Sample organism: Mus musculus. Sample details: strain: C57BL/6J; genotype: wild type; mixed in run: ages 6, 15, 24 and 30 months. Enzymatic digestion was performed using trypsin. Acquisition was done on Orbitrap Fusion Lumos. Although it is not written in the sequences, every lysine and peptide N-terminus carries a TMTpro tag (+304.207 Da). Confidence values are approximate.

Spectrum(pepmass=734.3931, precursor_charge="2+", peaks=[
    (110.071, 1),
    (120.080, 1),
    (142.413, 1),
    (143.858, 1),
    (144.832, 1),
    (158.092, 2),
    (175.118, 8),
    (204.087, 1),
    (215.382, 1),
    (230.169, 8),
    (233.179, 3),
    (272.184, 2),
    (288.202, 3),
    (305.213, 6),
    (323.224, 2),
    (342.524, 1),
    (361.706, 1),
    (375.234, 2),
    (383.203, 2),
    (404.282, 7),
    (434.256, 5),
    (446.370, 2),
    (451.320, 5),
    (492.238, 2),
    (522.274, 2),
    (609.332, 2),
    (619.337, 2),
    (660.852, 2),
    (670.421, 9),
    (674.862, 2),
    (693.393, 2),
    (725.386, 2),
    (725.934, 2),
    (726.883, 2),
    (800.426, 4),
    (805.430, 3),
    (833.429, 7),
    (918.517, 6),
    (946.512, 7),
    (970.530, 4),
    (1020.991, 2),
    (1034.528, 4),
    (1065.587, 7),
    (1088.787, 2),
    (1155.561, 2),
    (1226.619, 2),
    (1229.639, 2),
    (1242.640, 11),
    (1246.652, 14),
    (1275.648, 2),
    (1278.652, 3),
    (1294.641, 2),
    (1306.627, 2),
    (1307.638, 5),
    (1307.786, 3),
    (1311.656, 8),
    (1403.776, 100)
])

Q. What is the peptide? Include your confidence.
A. EGQDVIM[Oxidation]SIR
Confidence in the match: high
Other possibilities: none close

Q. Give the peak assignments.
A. y1 (175.118), y2 (288.202), y3 (375.234), y4 (522.274), y9 (1034.528), b1 (434.256), b3 (619.337), b5 (833.429), b6 (946.512), y1-NH3 (158.092), y6-CH4SO (670.421), y9-CH4SO (970.530), b9-H2O (1275.648), a5 (805.430), a6 (918.517), precursor-H2O++ (725.386), tag ion (305.213)

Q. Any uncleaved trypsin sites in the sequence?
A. No missed cleavages.